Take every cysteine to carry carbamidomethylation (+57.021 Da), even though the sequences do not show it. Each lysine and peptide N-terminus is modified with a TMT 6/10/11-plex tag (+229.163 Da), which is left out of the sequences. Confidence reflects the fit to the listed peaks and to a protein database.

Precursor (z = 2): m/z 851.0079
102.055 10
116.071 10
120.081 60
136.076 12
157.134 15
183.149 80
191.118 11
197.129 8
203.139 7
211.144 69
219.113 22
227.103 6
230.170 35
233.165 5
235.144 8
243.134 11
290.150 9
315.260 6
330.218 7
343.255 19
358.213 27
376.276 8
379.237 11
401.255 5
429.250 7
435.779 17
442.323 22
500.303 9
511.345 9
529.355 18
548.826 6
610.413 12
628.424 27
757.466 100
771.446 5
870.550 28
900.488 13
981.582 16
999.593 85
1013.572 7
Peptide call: LVSVEIEPLFAAIA, secure, 99%
Mods: only the fixed ones
Theoretical neutral mass: 1699.9963 Da
Precursor error: +2.9 ppm
Share of listed intensity explained: 83%
Bond coverage: 8 of 13
Protein match: catechol O-methyltransferase (EMIHUDRAFT_433509, R1FX02)
Protein positions: 154-167
Protein's organism: Emiliania huxleyi
Precursor neutral mass: 1700.001 Da
Interpreted peaks: immonium E (102.055), immonium F (120.081), PL-CO internal (183.149), FA-CO internal (191.118), y2 (203.139), PL internal (211.144), FA internal (219.113), EP internal (227.103), whole tag (230.170), EI internal (243.134), FAA internal (290.150), a1 (315.260), b1 (343.255), PLF internal (358.213), PLFA internal (429.250), b2 (442.323), b3-H2O (511.345), b3 (529.355), b4-H2O (610.413), b4 (628.424), b5 (757.466), b6 (870.550), b7-H2O (981.582), b7 (999.593)

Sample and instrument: Organism of origin: Emiliania huxleyi. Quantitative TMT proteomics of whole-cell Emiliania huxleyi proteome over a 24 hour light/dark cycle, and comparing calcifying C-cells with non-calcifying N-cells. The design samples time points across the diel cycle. The protein sample was treated with trypsin for digestion. Instrument = Q Exactive HF; fragmentation = HCD.